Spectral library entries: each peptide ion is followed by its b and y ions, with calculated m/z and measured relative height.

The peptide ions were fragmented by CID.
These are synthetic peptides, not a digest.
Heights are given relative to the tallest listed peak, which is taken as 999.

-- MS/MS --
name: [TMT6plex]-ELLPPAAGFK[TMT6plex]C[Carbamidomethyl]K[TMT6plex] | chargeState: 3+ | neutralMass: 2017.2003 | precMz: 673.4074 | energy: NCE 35
| Ion m/z | relative abundance | ion |
| :-: | :-: | :-: |
| 359.213 | 90 | b1 |
| 376.276 | 20 | y1 |
| 447.286 | 20 | y3^2+ |
| 472.297 | 190 | b2 |
| 520.820 | 30 | y4^2+ |
| 536.306 | 50 | y2 |
| 549.331 | 80 | y5^2+ |
| 584.849 | 60 | y6^2+ |
| 585.381 | 410 | b3 |
| 620.368 | 50 | y7^2+ |
| 682.434 | 10 | b4 |
| 717.421 | 999 | y9^2+ |
| 741.958 | 40 | b10^2+ |
| 773.963 | 100 | y10^2+ |
| 821.973 | 10 | b11^2+ |
| 830.505 | 70 | y11^2+ |
| 850.524 | 10 | b6 |
| 893.564 | 20 | y3 |
| 921.561 | 20 | b7 |
| 1097.654 | 20 | y5 |
| 1336.781 | 10 | y8 |
| 1433.834 | 20 | y9 |

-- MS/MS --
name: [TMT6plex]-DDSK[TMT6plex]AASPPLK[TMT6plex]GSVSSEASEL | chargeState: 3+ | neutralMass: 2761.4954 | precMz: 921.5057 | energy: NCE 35
| Ion m/z | relative abundance | ion |
| :-: | :-: | :-: |
| 345.197 | 143 | b1 |
| 452.761 | 54 | b4^2+ |
| 460.224 | 571 | b2 |
| 488.279 | 89 | b5^2+ |
| 523.798 | 232 | b6^2+ |
| 547.256 | 36 | b3 |
| 548.256 | 18 | y5 |
| 567.314 | 482 | b7^2+ |
| 615.840 | 36 | b8^2+ |
| 664.367 | 36 | b9^2+ |
| 720.909 | 54 | b10^2+ |
| 722.320 | 36 | y7 |
| 766.922 | 71 | y13^2+ |
| 815.448 | 464 | y14^2+ |
| 821.389 | 54 | y8 |
| 858.964 | 36 | y15^2+ |
| 899.538 | 125 | b11^2+ |
| 904.514 | 54 | b4 |
| 908.421 | 18 | y9 |
| 930.002 | 18 | y17^2+ |
| 965.442 | 36 | y10 |
| 971.564 | 89 | b13^2+ |
| 975.551 | 125 | b5 |
| 1021.098 | 357 | b14^2+ |
| 1046.588 | 232 | b6 |
| 1064.615 | 89 | b15^2+ |
| 1108.130 | 54 | b16^2+ |
| 1108.631 | 89 | y18^2+ |
| 1133.620 | 517 | b7 |
| 1152.147 | 999 | y19^2+ |
| 1172.652 | 339 | b17^2+ |
| 1208.170 | 125 | b18^2+ |
| 1209.660 | 357 | y20^2+ |
| 1230.673 | 36 | b8 |
| 1251.686 | 143 | b19^2+ |
| 1316.208 | 36 | b20^2+ |
| 1322.700 | 89 | y11 |
| 1435.784 | 18 | y12 |
| 1440.810 | 36 | b10 |
| 1532.837 | 89 | y13 |
| 1629.890 | 303 | y14 |
| 1716.922 | 89 | y15 |
| 1787.959 | 36 | y16 |
| 1858.996 | 18 | y17 |

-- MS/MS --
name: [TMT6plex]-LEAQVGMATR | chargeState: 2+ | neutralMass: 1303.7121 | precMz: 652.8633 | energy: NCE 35
| Ion m/z | relative abundance | ion |
| :-: | :-: | :-: |
| 276.167 | 40 | y2 |
| 343.254 | 460 | b1 |
| 347.204 | 40 | y3 |
| 472.297 | 929 | b2 |
| 478.244 | 70 | y4 |
| 535.266 | 360 | y5 |
| 543.334 | 290 | b3 |
| 634.334 | 400 | y6 |
| 671.393 | 569 | b4 |
| 762.393 | 240 | y7 |
| 770.461 | 509 | b5 |
| 827.482 | 679 | b6 |
| 833.430 | 999 | y8 |
| 958.523 | 460 | b7 |
| 962.472 | 869 | y9 |
| 1029.560 | 400 | b8 |
| 1130.608 | 350 | b9 |

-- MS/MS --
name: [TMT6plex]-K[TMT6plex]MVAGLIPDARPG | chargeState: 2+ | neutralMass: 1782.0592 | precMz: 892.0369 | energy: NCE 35
| Ion m/z | relative abundance | ion |
| :-: | :-: | :-: |
| 329.193 | 20 | y3 |
| 400.230 | 759 | y4 |
| 448.253 | 40 | y9^2+ |
| 515.257 | 50 | y5 |
| 529.843 | 50 | b6^2+ |
| 533.306 | 20 | y11^2+ |
| 586.385 | 120 | b7^2+ |
| 587.428 | 160 | b1 |
| 612.310 | 140 | y6 |
| 634.912 | 10 | b8^2+ |
| 692.425 | 60 | b9^2+ |
| 718.469 | 160 | b2 |
| 725.394 | 60 | y7 |
| 727.944 | 30 | b10^2+ |
| 805.994 | 330 | b11^2+ |
| 817.537 | 509 | b3 |
| 838.478 | 20 | y8 |
| 854.521 | 80 | b12^2+ |
| 945.596 | 60 | b5 |
| 966.537 | 100 | y10 |
| 1058.680 | 260 | b6 |
| 1065.605 | 60 | y11 |
| 1171.764 | 470 | b7 |
| 1196.646 | 130 | y12 |
| 1383.843 | 999 | b9 |
| 1454.880 | 20 | b10 |

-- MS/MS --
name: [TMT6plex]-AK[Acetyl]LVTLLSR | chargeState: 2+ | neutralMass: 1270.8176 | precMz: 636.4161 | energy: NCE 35
| Ion m/z | relative abundance | ion |
| :-: | :-: | :-: |
| 244.663 | 160 | y4^2+ |
| 262.151 | 100 | y2 |
| 295.187 | 10 | y5^2+ |
| 301.207 | 490 | b1 |
| 342.236 | 140 | b4^2+ |
| 344.721 | 20 | y6^2+ |
| 375.235 | 230 | y3 |
| 392.760 | 559 | b5^2+ |
| 401.263 | 10 | y7^2+ |
| 449.302 | 140 | b6^2+ |
| 471.313 | 979 | b2 |
| 486.316 | 30 | y8^2+ |
| 488.319 | 210 | y4 |
| 505.844 | 70 | b7^2+ |
| 549.360 | 50 | b8^2+ |
| 584.397 | 929 | b3 |
| 589.367 | 390 | y5 |
| 683.465 | 749 | b4 |
| 688.435 | 509 | y6 |
| 784.513 | 899 | b5 |
| 801.519 | 779 | y7 |
| 897.597 | 999 | b6 |
| 971.625 | 849 | y8 |
| 1010.681 | 759 | b7 |
| 1097.713 | 420 | b8 |

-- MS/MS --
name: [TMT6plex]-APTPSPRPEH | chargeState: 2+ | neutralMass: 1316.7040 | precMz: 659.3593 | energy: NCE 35
| Ion m/z | relative abundance | ion |
| :-: | :-: | :-: |
| 301.207 | 609 | b1 |
| 382.172 | 70 | y3 |
| 398.260 | 20 | b2 |
| 410.209 | 20 | y7^2+ |
| 468.777 | 320 | b7^2+ |
| 499.308 | 140 | b3 |
| 509.259 | 20 | y9^2+ |
| 517.303 | 40 | b8^2+ |
| 581.825 | 889 | b9^2+ |
| 635.326 | 70 | y5 |
| 683.393 | 160 | b5 |
| 722.358 | 10 | y6 |
| 819.411 | 200 | y7 |
| 920.458 | 70 | y8 |
| 936.546 | 80 | b7 |
| 1017.511 | 999 | y9 |
| 1162.642 | 90 | b9 |

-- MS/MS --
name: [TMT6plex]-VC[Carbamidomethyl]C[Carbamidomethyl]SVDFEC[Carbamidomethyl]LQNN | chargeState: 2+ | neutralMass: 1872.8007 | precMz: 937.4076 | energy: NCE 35
| Ion m/z | relative abundance | ion |
| :-: | :-: | :-: |
| 329.239 | 110 | b1 |
| 375.162 | 110 | y3 |
| 488.246 | 120 | y4 |
| 489.269 | 70 | b2 |
| 648.277 | 480 | y5 |
| 649.300 | 150 | b3 |
| 736.332 | 80 | b4 |
| 777.320 | 280 | y6 |
| 835.400 | 829 | b5 |
| 924.388 | 110 | y7 |
| 950.427 | 330 | b6 |
| 1039.415 | 340 | y8 |
| 1097.496 | 659 | b7 |
| 1138.483 | 20 | y9 |
| 1225.515 | 80 | y10 |
| 1226.538 | 999 | b8 |
| 1385.546 | 10 | y11 |
| 1386.569 | 290 | b9 |
| 1499.653 | 460 | b10 |
| 1545.577 | 60 | y12 |
| 1627.712 | 350 | b11 |

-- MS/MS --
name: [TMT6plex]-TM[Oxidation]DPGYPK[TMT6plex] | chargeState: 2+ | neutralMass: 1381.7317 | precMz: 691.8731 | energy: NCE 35
| Ion m/z | relative abundance | ion |
| :-: | :-: | :-: |
| 331.218 | 20 | b1 |
| 376.276 | 20 | y1 |
| 473.328 | 280 | y2 |
| 478.253 | 10 | b2 |
| 593.280 | 529 | b3 |
| 636.392 | 30 | y3 |
| 790.466 | 999 | y5 |
| 905.493 | 10 | y6 |
| 910.418 | 90 | b6 |

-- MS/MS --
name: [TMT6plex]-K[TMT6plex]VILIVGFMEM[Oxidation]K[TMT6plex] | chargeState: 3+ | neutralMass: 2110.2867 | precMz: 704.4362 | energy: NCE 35
| Ion m/z | relative abundance | ion |
| :-: | :-: | :-: |
| 294.218 | 40 | b1^2+ |
| 343.752 | 81 | b2^2+ |
| 376.276 | 257 | y1 |
| 392.201 | 40 | y4^2+ |
| 400.294 | 283 | b3^2+ |
| 456.836 | 526 | b4^2+ |
| 465.735 | 54 | y5^2+ |
| 513.378 | 959 | b5^2+ |
| 523.311 | 338 | y2 |
| 543.780 | 67 | y7^2+ |
| 562.912 | 999 | b6^2+ |
| 587.428 | 40 | b1 |
| 591.423 | 918 | b7^2+ |
| 600.322 | 40 | y8^2+ |
| 652.354 | 391 | y3 |
| 664.957 | 594 | b8^2+ |
| 686.497 | 135 | b2 |
| 730.477 | 297 | b9^2+ |
| 762.940 | 13 | y11^2+ |
| 783.394 | 162 | y4 |
| 794.999 | 391 | b10^2+ |
| 799.581 | 40 | b3 |
| 868.516 | 108 | b11^2+ |
| 912.665 | 81 | b4 |
| 930.463 | 95 | y5 |
| 987.484 | 310 | y6 |
| 1025.749 | 122 | b5 |
| 1086.552 | 108 | y7 |
| 1124.817 | 67 | b6 |
| 1181.839 | 54 | b7 |
| 1199.637 | 27 | y8 |
| 1312.721 | 27 | y9 |
| 1328.907 | 13 | b8 |

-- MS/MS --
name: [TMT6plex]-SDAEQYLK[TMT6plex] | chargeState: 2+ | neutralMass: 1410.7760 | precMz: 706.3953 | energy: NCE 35
| Ion m/z | relative abundance | ion |
| :-: | :-: | :-: |
| 317.202 | 110 | b1 |
| 376.276 | 589 | y1 |
| 432.229 | 999 | b2 |
| 489.360 | 350 | y2 |
| 490.784 | 110 | y6^2+ |
| 503.266 | 160 | b3 |
| 632.309 | 509 | b4 |
| 652.423 | 350 | y3 |
| 760.367 | 360 | b5 |
| 780.482 | 400 | y4 |
| 909.524 | 180 | y5 |
| 923.431 | 390 | b6 |
| 980.561 | 899 | y6 |
| 1036.515 | 360 | b7 |
| 1095.588 | 150 | y7 |

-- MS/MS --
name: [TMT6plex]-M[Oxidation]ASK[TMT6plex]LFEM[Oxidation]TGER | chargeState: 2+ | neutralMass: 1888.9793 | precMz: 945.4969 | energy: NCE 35
| Ion m/z | relative abundance | ion |
| :-: | :-: | :-: |
| 361.183 | 187 | y3 |
| 462.231 | 62 | y4 |
| 535.275 | 62 | b3 |
| 609.266 | 312 | y5 |
| 678.363 | 62 | y9^2+ |
| 757.398 | 125 | y11^2+ |
| 765.409 | 187 | b9^2+ |
| 858.441 | 187 | b11^2+ |
| 885.377 | 125 | y7 |
| 892.533 | 999 | b4 |
| 1005.617 | 125 | b5 |
| 1152.685 | 62 | b6 |
| 1281.728 | 375 | b7 |
| 1355.719 | 62 | y9 |
| 1513.788 | 125 | y11 |
| 1529.811 | 125 | b9 |
| 1715.875 | 437 | b11 |

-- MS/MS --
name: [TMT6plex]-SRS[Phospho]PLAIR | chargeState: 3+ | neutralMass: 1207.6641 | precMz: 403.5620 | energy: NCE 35
| Ion m/z | relative abundance | ion |
| :-: | :-: | :-: |
| 175.119 | 40 | y1 |
| 237.155 | 30 | b2^2+ |
| 285.192 | 40 | y5^2+ |
| 288.203 | 20 | y2 |
| 320.654 | 999 | b3^2+ |
| 359.240 | 40 | y3 |
| 425.723 | 20 | b5^2+ |
| 461.241 | 50 | b6^2+ |
| 517.784 | 40 | b7^2+ |
| 569.377 | 599 | y5 |

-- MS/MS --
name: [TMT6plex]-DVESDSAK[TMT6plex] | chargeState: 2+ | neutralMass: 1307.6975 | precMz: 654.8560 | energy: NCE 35
| Ion m/z | relative abundance | ion |
| :-: | :-: | :-: |
| 345.197 | 290 | b1 |
| 376.276 | 140 | y1 |
| 444.266 | 150 | b2 |
| 447.313 | 100 | y2 |
| 534.345 | 939 | y3 |
| 573.308 | 300 | b3 |
| 649.372 | 40 | y4 |
| 660.340 | 30 | b4 |
| 736.404 | 280 | y5 |
| 775.367 | 999 | b5 |
| 862.399 | 80 | b6 |
| 865.446 | 200 | y6 |
| 933.436 | 70 | b7 |
| 964.515 | 220 | y7 |

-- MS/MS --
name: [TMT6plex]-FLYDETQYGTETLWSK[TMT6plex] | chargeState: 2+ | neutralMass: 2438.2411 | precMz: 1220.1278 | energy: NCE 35
| Ion m/z | relative abundance | ion |
| :-: | :-: | :-: |
| 376.276 | 160 | y1 |
| 377.239 | 140 | b1 |
| 463.308 | 310 | y2 |
| 490.323 | 220 | b2 |
| 649.387 | 350 | y3 |
| 653.386 | 190 | b3 |
| 657.351 | 20 | y9^2+ |
| 721.380 | 20 | y10^2+ |
| 762.471 | 160 | y4 |
| 768.413 | 999 | b4 |
| 836.425 | 20 | y12^2+ |
| 863.519 | 340 | y5 |
| 893.938 | 20 | y13^2+ |
| 897.456 | 350 | b5 |
| 975.470 | 90 | y14^2+ |
| 992.561 | 170 | y6 |
| 998.503 | 240 | b6 |
| 1032.012 | 90 | y15^2+ |
| 1093.609 | 160 | y7 |
| 1126.562 | 460 | b7 |
| 1150.631 | 669 | y8 |
| 1289.625 | 370 | b8 |
| 1313.694 | 470 | y9 |
| 1346.647 | 130 | b9 |
| 1441.752 | 140 | y10 |
| 1447.694 | 70 | b10 |
| 1542.800 | 260 | y11 |
| 1576.737 | 160 | b11 |
| 1671.843 | 480 | y12 |
| 1677.785 | 70 | b12 |
| 1786.870 | 160 | y13 |
| 1790.869 | 90 | b13 |
| 1949.933 | 110 | y14 |
| 1976.948 | 110 | b14 |